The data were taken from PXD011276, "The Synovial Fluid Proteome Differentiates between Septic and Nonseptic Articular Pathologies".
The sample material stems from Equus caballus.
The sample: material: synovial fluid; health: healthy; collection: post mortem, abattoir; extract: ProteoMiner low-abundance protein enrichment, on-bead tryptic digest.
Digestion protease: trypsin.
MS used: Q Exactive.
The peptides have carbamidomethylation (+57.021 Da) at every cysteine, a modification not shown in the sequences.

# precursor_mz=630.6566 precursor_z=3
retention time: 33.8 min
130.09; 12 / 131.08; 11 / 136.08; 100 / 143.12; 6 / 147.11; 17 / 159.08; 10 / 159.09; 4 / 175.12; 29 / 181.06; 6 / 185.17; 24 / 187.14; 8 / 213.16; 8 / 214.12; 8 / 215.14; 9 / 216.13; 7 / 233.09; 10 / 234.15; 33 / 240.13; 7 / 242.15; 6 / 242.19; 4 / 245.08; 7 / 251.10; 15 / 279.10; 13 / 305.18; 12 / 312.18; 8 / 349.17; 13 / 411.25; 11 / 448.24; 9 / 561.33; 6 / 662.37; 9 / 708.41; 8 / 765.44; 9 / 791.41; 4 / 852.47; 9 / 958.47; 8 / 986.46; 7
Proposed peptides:
1) ASQSRPNSSALETLVDSK: secure
Molecular formula: C77H132N24O31
Calculated monoisotopic mass: 1888.9490 Da
Matched intensity: 32%
Bonds covered: 9 of 17
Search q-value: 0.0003
Taxon: Equus caballus
Neutral mass: 1888.948 Da
Labelled peaks:
130.09; 12 (y1-NH3+) / 131.08; 11 (a2+) / 136.08; 100 (?) / 143.12; 6 (?) / 147.11; 17 (y1+) / 159.08; 10 (b2+) / 159.09; 4 (?) / 175.12; 29 (?) / 181.06; 6 (?) / 185.17; 24 (?) / 187.14; 8 (?) / 213.16; 8 (?) / 214.12; 8 (?) / 215.14; 9 (?) / 216.13; 7 (y2-H2O+) / 233.09; 10 (?) / 234.15; 33 (y2+) / 240.13; 7 (?) / 242.15; 6 (?) / 242.19; 4 (?) / 245.08; 7 (?) / 251.10; 15 (?) / 279.10; 13 (?) / 305.18; 12 (?) / 312.18; 8 (?) / 349.17; 13 (y3+) / 411.25; 11 (?) / 448.24; 9 (y4+) / 561.33; 6 (y5+) / 662.37; 9 (y6+) / 708.41; 8 (?) / 765.44; 9 (?) / 791.41; 4 (y7+) / 852.47; 9 (?) / 958.47; 8 (a10+) / 986.46; 7 (b10+)